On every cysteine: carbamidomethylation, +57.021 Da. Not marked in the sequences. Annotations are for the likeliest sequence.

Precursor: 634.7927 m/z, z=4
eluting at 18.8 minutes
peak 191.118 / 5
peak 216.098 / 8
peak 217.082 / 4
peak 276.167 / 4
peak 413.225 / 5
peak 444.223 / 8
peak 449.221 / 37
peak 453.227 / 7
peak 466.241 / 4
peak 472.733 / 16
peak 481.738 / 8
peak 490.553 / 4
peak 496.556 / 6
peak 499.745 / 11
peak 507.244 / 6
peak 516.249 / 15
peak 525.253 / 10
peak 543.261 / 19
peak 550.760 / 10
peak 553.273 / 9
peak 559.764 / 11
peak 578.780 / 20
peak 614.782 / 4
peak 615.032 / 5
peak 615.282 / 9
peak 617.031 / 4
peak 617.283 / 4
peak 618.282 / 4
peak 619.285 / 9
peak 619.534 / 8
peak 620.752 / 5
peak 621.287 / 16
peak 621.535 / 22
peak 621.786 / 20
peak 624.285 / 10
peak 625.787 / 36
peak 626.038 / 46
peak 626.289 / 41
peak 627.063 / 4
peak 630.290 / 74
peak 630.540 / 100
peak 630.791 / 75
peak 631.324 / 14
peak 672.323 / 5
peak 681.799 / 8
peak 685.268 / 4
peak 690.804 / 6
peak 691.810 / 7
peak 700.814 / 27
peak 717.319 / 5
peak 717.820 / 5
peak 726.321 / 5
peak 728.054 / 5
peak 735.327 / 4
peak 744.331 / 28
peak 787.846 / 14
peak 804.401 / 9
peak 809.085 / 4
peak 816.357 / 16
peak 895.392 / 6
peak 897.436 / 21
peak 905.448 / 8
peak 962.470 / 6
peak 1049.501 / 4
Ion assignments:
- 630.54: parent-NH3++++
- 630.79: parent-NH3++++ M+1
- 630.29: parent-H2O++++
- 449.22: y7++
- 744.33: y13++
- 700.81: y12++
- 897.44: y7+
- 578.78: y10++
- 543.26: y9++
- 472.73: b10-H2O++
- 816.36: y15++
- 516.25: b11-H2O++
- 787.85: y14++
- 499.75: y8++
- 559.76: b12-H2O++
- 525.25: b11++
- 624.29: b13-H2O++
- 553.27: b5+
- 804.40: b8+
- 444.22: b9-H2O++
- 481.74: b10++
- 905.45: b9+
- 216.10: b2+
- 681.80: b14-H2O++
- 691.81: y12-H2O++
- 453.23: b9++
- 690.80: b14++
- 496.56: y13+++
- 895.39: y17++
- 962.47: b10+
- 413.23: y3+
- 717.82: b15-H2O++ M+1
- 726.32: b15++
- 717.32: b15-H2O++
- 672.32: y5+
- 1049.50: b11+
- 217.08: int(SE)
- 276.17: y2+
- 466.24: b4+
- 735.33: y13-H2O++
Sequence: SQLHSPPGTGSSEDASTPQCVHTR
Estimated probability: 0.99
Alternatives: none close
Calculated monoisotopic mass: 2535.1408 Da | Intensity explained: 69% | Backbone bonds with an ion: 16 of 23 | Order taken from the database: S1-Q2, L3-H4, E13-D14, P18-Q19, C20-V21, T23-R24

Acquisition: Sample details: run type: standard. Peptide fragmentation: HCD. The peptides are synthetic standards.